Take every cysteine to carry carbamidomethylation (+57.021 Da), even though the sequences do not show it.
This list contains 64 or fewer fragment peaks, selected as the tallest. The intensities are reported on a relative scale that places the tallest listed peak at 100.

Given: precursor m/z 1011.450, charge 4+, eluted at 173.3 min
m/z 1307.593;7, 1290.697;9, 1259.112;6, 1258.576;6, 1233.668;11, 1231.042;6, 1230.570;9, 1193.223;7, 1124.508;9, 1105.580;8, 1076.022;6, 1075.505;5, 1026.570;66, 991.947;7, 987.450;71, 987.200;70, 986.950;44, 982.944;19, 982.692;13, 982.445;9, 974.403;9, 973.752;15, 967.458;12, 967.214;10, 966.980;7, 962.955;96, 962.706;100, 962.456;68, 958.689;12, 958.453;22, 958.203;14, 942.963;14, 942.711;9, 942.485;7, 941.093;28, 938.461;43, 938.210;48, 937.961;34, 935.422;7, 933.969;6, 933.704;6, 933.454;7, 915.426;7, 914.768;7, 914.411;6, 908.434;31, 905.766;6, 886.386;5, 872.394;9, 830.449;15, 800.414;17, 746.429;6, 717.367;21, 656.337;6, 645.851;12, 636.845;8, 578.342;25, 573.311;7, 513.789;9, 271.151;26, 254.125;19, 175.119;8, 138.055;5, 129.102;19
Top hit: NRPPLPAGTNSKGPPDFS[Phospho]S[Phospho]DEEREPT[Phospho]PVLGSGAAAAGR (70%)
Observed mass: 4041.771 Da
Ions assigned:
  175.119 y1
  254.125 b2-NH3
  271.151 b2
  513.789 y12++
  573.311 y7
  578.342 b5
  636.845 b13-H2O++
  645.851 b13++
  717.367 y9
  746.429 b7
  800.414 b16++
  830.449 y10
  915.426 y18-H2O++
  982.944 y37++++
  986.950 precursor-H3PO4++++
  987.200 precursor-H3PO4++++ iso1
  987.450 precursor-H3PO4++++ iso2
  1026.570 y12
  1105.580 b11
  1233.668 b12
  1290.697 b13

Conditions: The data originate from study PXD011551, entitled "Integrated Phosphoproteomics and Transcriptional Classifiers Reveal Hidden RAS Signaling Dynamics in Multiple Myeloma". Organism of origin: Homo sapiens. Sample details: health: multiple myeloma; strain: MM.1S; extract: phosphopeptide enrichment (Fe3+-IMAC). Protein digestion was performed with trypsin. Setup: Q Exactive Plus, HCD.